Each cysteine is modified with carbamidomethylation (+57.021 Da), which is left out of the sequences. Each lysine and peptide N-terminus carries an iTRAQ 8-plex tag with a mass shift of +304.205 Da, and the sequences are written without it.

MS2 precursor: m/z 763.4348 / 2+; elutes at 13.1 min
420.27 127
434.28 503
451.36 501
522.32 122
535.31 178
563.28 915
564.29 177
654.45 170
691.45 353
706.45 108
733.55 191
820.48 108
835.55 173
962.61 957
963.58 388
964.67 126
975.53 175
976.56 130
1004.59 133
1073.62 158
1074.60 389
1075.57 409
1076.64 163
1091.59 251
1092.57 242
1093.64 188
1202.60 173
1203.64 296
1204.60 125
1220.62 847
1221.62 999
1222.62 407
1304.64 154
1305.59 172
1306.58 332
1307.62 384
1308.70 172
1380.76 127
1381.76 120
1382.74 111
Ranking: {"DRDEAIAK": "70%", "EEGNELVK": "5%", "anything else": "25%"}
Different peptides fit this precursor.
Neutral mass: 1524.855 Da
Peak labels for the leading candidate: 451.36 -> y1 | 1075.57 -> b7 | 691.45 -> b3 | 835.55 -> y5 | 1076.64 -> b7 13C | 1004.59 -> b6 | 420.27 -> b1 | 522.32 -> y2 | 820.48 -> b4 | 706.45 -> y4

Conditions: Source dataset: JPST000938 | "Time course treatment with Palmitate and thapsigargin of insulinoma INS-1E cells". The sample was sourced from Rattus rattus. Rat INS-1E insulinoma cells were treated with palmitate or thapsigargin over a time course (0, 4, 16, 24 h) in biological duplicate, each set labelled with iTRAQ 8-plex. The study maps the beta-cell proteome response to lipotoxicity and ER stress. Recorded for this sample: material: INS-1E insulinoma cells; strain: INS-1E. Enzyme used for proteolysis: trypsin. MS2 spectra: CID, acquired on LTQ Orbitrap Velos. Fragment masses are of low resolution, good to about 0.5 m/z.